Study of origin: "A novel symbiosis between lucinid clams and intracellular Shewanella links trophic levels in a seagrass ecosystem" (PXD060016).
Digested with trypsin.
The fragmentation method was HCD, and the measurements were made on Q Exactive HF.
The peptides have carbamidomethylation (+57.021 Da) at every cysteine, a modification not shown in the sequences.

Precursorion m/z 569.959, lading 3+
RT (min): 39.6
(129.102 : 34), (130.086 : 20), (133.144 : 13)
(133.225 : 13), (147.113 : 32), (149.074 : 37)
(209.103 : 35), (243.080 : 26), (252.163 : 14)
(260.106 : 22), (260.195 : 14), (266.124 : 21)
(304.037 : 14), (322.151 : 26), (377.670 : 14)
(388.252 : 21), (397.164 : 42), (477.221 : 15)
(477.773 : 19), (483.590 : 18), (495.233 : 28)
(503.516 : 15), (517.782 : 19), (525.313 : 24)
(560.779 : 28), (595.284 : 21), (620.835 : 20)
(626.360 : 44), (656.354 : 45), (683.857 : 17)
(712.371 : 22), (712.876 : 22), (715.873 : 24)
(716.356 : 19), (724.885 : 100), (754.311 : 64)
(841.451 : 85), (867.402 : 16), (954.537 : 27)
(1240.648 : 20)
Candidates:
* MQHATGQLSQTHQLK, secure
Mods: none | Formula: C71H118N24O23S | Calculated monoisotopic mass: 1706.8522 Da | Share of listed intensity explained: 68% | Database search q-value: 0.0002 | Residues whose order the peaks leave open: M1-Q2, T5-Q7, S9-Q10
Fragment matches:
724.885  y13++
841.451  y7
656.354  y12++
626.360  y5
397.164  b3
209.103  internal-HA
129.102  y1-H2O
147.113  y1
495.233  internal-QTHQ
954.537  y8
243.080  b2-NH3
715.873  y13-H2O++
525.313  y4
260.106  b2
266.124  internal-QH
388.252  y3
620.835  y11++
1240.648  y11
130.086  y1-NH3
477.773  y8++
483.590  y13+++
867.402  b8
377.670  b7++
260.195  y2